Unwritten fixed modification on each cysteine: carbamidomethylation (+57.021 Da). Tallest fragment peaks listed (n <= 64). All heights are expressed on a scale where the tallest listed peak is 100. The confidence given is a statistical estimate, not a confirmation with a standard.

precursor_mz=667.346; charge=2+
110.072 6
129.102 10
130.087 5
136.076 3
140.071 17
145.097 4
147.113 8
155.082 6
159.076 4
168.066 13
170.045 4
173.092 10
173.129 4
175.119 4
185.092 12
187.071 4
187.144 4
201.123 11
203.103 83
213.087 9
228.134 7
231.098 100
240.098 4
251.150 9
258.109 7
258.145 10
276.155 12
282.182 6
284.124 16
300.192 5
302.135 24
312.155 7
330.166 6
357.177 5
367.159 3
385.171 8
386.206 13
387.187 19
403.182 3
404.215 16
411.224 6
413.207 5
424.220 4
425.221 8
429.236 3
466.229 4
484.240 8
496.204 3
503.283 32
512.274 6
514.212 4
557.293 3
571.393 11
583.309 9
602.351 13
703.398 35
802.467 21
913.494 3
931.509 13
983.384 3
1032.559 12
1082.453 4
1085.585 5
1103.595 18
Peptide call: TEATEVTVVQEK
How sure: firm
Modifications: none; Chemical formula: C56H96N14O23; Backbone bonds with an ion: 10 of 11; Neutral mass: 1332.677 Da; Residues whose order the peaks leave open: T1-E2
What each peak is: 147.113 is y1+ | 276.155 is y2+ | 404.215 is y3+ | 503.283 is y4+ | 602.351 is y5+ | 703.398 is y6+ | 802.467 is y7+ | 931.509 is y8+ | 1032.559 is y9+ | 1103.595 is y10+ | 231.098 is b2+ | 302.135 is b3+ | 403.182 is b4+ | 129.102 is y1-H2O+ | 130.087 is y1-NH3+ | 258.145 is y2-H2O+ | 386.206 is y3-H2O+ | 387.187 is y3-NH3+ | 913.494 is y8-H2O+ | 1085.585 is y10-H2O+ | 213.087 is b2-H2O+ | 284.124 is b3-H2O+ | 385.171 is b4-H2O+ | 514.212 is b5-H2O+ | 203.103 is a2+ | 145.097 is AT-CO internal | 155.082 is AT-H2O internal | 173.092 is AT internal | 173.129 is VT-CO internal | 201.123 is VT internal | 228.134 is VQ internal | 240.098 is QE-H2O internal | 258.109 is QE internal | 282.182 is VTV-H2O internal | 300.192 is VTV internal | 312.155 is TEV-H2O internal | 330.166 is TEV internal | 357.177 is VQE internal | 429.236 is EVTV internal

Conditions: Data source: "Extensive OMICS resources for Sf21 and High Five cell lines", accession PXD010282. The study covers Spodoptera frugiperda and Trichoplusia ni. Experimental condition: strain: Sf21; material: cells; extract: tryptic peptides, high pH reversed-phase prefractionated; method: MaxQuant Andromeda peak list, HCD FTMS. Enzymatic digestion was performed using trypsin. These are deconvoluted peaks, so an ion of higher charge, the precursor included, can appear at its 1+ m/z.